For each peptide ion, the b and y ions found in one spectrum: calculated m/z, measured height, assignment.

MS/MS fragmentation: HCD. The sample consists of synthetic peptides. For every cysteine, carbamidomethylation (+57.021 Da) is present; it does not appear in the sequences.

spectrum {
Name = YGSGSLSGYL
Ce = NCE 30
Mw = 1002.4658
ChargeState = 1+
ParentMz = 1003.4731
221.092; I=50 "b2"
295.165; I=36 "y2"
308.124; I=100 "b3"
365.146; I=38 "b4"
439.219; I=31 "y4"
452.178; I=49 "b5"
552.303; I=22 "y5"
565.262; I=35 "b6"
652.294; I=30 "b7"
709.315; I=26 "b8"
}

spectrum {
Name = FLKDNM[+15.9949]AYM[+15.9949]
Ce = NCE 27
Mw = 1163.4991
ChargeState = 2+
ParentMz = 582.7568
166.053; I=100 "y1"
261.160; I=13 "b2"
329.117; I=55 "y2"
383.184; I=13 "b6(2+)"
389.255; I=2 "b3"
400.154; I=9 "y3"
418.702; I=12 "b7(2+)"
500.234; I=3 "b8(2+)"
504.282; I=4 "b4"
509.223; I=2 "y8(2+)"
547.189; I=3 "y4"
618.325; I=5 "b5"
661.232; I=2 "y5"
765.360; I=10 "b6"
776.259; I=2 "y6"
836.397; I=39 "b7"
904.354; I=42 "y7"
999.460; I=29 "b8"
1017.438; I=8 "y8"
}

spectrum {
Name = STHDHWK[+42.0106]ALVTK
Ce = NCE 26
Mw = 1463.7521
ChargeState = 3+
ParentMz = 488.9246
147.113; I=26 "y1"
189.087; I=18 "b2"
248.160; I=27 "y2"
289.620; I=9 "b5(2+)"
326.146; I=5 "b3"
347.229; I=10 "y3"
382.659; I=6 "b6(2+)"
441.173; I=9 "b4"
444.271; I=43 "y7(2+)"
460.313; I=10 "y4"
467.712; I=27 "b7(2+)"
503.230; I=64 "b8(2+)"
512.801; I=10 "y8(2+)"
531.350; I=35 "y5"
559.773; I=39 "b9(2+)"
570.314; I=34 "y9(2+)"
578.232; I=27 "b5"
609.307; I=12 "b10(2+)"
638.844; I=100 "y10(2+)"
659.831; I=6 "b11(2+)"
689.367; I=8 "y11(2+)"
701.456; I=24 "y6"
764.311; I=5 "b6"
887.535; I=11 "y7"
934.417; I=2 "b7"
1005.454; I=9 "b8"
1024.594; I=5 "y8"
1118.538; I=7 "b9"
1139.621; I=1 "y9"
}

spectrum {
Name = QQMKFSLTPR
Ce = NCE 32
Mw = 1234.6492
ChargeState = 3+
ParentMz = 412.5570
136.589; I=4 "y2(2+)"
175.119; I=47 "y1"
187.113; I=3 "y3(2+)"
257.124; I=4 "b2"
272.172; I=100 "y2"
373.219; I=88 "y3"
388.165; I=3 "b3"
424.753; I=8 "y7(2+)"
486.303; I=56 "y4"
490.273; I=4 "y8(2+)"
531.276; I=2 "b9(2+)"
573.336; I=87 "y5"
663.328; I=1 "b5"
720.404; I=51 "y6"
848.499; I=8 "y7"
}

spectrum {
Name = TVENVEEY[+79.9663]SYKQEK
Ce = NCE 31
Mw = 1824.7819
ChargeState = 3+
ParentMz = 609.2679
147.113; I=33 "y1"
201.123; I=90 "b2"
276.155; I=7 "y2"
330.166; I=22 "b3"
404.214; I=7 "y3"
532.309; I=15 "y4"
577.742; I=20 "y8(2+)"
642.263; I=29 "y9(2+)"
691.797; I=53 "y10(2+)"
695.372; I=8 "y5"
748.819; I=52 "y11(2+)"
782.404; I=25 "y6"
813.340; I=100 "y12(2+)"
862.874; I=6 "y13(2+)"
1025.434; I=32 "y7"
1154.477; I=29 "y8"
1283.519; I=33 "y9"
1382.588; I=5 "y10"
}

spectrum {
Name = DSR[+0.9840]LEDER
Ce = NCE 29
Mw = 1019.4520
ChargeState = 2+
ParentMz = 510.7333
175.119; I=6 "y1"
203.066; I=16 "b2"
304.162; I=40 "y2"
331.161; I=6 "y5(2+)"
360.151; I=16 "b3"
409.704; I=3 "y6(2+)"
419.188; I=20 "y3"
473.235; I=2 "b4"
548.231; I=63 "y4"
661.315; I=100 "y5"
818.400; I=4 "y6"
}